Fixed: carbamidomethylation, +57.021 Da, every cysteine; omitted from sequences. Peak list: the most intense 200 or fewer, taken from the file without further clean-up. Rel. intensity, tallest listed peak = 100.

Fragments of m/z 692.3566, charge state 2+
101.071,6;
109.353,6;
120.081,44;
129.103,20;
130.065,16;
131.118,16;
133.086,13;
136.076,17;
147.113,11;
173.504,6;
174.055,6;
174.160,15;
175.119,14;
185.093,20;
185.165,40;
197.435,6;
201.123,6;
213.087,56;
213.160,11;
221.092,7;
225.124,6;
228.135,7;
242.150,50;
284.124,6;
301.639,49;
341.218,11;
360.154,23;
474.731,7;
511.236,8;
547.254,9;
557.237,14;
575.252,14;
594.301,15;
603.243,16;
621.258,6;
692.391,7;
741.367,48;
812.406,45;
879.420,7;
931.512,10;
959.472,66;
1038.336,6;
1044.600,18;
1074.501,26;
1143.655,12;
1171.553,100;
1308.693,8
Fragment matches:
175.119 → y1
594.301 → y5
741.367 → y6
812.406 → y7
959.472 → y8
1074.501 → y9
1171.553 → y10
213.160 → b2
185.165 → a2
185.093 → int. PD-CO
213.087 → int. PD
360.154 → int. PDF
101.071 → imm(Q)
120.081 → imm(F)
Rank 1: VIPDFAFQSFGR
Confidence: 0.99
Other candidates: none
Mods: none
Chemical formula: C66H94N16O17
Calculated monoisotopic mass: 1382.6983 Da
Precursor error: +0.3 ppm
Explained intensity: 55%
Organism: Xenopus laevis
Observed mass: 1382.699 Da
Order taken from the database: V1-I2, Q8-G11

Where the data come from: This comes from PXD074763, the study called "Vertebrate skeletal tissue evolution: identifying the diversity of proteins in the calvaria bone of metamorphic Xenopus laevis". Source species: Xenopus laevis. Sample details: material: calvaria bone (frontoparietal); time: stage NF60 (metamorphic tadpole). The peptides result from digestion with trypsin. Instrument for these spectra: Q Exactive HF-X. Multiply charged fragments may be listed at their singly charged m/z, since the data were charge-deconvoluted.